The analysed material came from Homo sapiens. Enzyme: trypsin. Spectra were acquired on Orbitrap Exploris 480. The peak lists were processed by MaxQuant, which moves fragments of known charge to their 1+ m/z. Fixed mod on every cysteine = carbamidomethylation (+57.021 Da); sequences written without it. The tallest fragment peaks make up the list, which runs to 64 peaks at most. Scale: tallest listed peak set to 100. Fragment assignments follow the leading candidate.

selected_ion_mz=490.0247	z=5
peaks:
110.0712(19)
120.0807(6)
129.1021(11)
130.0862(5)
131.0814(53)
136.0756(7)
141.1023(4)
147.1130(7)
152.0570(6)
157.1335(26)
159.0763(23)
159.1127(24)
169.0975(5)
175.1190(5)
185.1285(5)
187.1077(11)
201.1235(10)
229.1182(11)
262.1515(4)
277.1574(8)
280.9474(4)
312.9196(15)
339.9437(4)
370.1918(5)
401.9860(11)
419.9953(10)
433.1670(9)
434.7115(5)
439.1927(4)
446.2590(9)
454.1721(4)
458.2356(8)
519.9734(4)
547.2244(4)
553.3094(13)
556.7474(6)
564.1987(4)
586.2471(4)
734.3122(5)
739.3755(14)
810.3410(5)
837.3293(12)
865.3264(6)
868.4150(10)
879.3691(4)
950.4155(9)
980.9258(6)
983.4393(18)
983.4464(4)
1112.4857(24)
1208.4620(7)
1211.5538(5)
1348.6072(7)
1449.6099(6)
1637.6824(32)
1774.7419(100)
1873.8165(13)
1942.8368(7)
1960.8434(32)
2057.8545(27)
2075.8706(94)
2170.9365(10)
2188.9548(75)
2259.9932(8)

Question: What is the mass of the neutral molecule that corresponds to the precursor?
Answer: (m/z − 1.00728) × 5 = 2445.087 Da.

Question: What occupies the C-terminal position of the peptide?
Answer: K (lysine).

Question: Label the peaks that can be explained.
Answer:
- 1774.7419: y14
- 2075.8706: y17
- 2188.9548: y18
- 131.0814: SA-CO internal
- 1960.8434: y16
- 1637.6824: y13
- 2057.8545: y17-H2O
- 157.1335: AL-CO internal
- 1112.4857: y9
- 159.1127: a2
- 159.0763: SA internal
- 110.0712: H immonium
- 739.3755: y6
- 1873.8165: y15
- 553.3094: y4
- 129.1021: y1-H2O
- 187.1077: b2
- 229.1182: LN[Deamidated] internal
- 201.1235: LN[Deamidated]-CO internal
- 2170.9365: y18-H2O
- 868.4150: y7
- 2259.9932: y19
- 277.1574: y4 2+
- 136.0756: Y immonium
- 1348.6072: y11
- 1942.8368: y16-H2O
- 147.1130: y1
- 980.9258: y16 2+
- 556.7474: y9 2+
- 169.0975: b2-H2O
- 434.7115: y7 2+
- 370.1918: y6 2+
- 810.3410: y13-H2O 2+
- 1211.5538: y10
- 130.0862: y1-NH3
- 185.1285: AL internal
- 564.1987: HCEH internal
- 439.1927: N[Deamidated]SVH internal
- 879.3691: y14-NH3 2+
- 983.4464: y8

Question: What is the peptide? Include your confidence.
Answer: {"VSALN[Deamidated]SVHCEHVEDEGESRYK": "probable"}

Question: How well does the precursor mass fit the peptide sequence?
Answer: +0.2 ppm, based on a calculated m/z of 490.0246.

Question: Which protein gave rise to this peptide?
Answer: Acetyl-CoA carboxylase 1 (ACACA, Q13085), residues 1761 to 1781.

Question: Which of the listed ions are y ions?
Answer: y1, y4, y6, y7, y8, y9, y10, y11, y13, y14, y15, y16, y17, y18 and y19.

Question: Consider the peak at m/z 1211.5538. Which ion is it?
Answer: m/z 1211.5538, ion y10, the last 10 residues (VEDEGESRYK), charge 1+.